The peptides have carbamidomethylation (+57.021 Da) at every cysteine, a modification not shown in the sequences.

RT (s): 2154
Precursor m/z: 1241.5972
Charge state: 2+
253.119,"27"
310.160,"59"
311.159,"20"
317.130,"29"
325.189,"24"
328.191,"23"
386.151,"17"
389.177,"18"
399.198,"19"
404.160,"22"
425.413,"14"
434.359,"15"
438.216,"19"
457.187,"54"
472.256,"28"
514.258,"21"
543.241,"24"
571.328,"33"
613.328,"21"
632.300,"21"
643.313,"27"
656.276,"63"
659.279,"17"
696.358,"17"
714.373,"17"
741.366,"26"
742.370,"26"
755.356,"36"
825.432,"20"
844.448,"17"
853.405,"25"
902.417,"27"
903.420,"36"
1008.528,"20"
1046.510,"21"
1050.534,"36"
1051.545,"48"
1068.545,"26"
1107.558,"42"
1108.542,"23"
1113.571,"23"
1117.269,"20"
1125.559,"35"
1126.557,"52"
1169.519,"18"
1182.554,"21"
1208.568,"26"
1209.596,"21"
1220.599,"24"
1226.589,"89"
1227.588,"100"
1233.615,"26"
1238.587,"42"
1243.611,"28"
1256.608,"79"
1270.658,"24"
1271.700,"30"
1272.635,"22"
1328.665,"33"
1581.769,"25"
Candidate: VVEVDATK(bio)GMPQVFVGTGGMAY
Estimated probability: 0.40
Other possibilities: none found
Identified fragments: {"y12 isotope": 1227.588, "y12": 1226.589, "b10": 1256.608, "y7": 656.276, "b10-H2O": 1238.587, "b9-H2O": 1107.558, "b8-H2O": 1050.534, "y8": 755.356, "b9": 1125.559, "internal PQVFV": 571.328, "internal GGMA": 317.130, "internal PQVF": 472.256, "y9": 902.417, "y2": 253.119, "y12-H2O": 1208.568, "b12 2+": 741.366, "b8": 1068.545, "internal PQV": 325.189, "b3": 328.191, "b9-NH3": 1108.542, "b6": 613.328, "b7": 714.373, "b7-H2O": 696.358}

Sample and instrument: Sample source (organism): Myxococcus xanthus. The sample: material: cells; treatment: biotin 100 µM and cephalexin 35 µg/ml; time: 4 h; medium: 1% CTT liquid medium; extract: streptavidin enrichment of biotinylated proteins, on-bead tryptic digest. Protease used: trypsin. How were the spectra acquired? On Orbitrap Exploris 480, using HCD.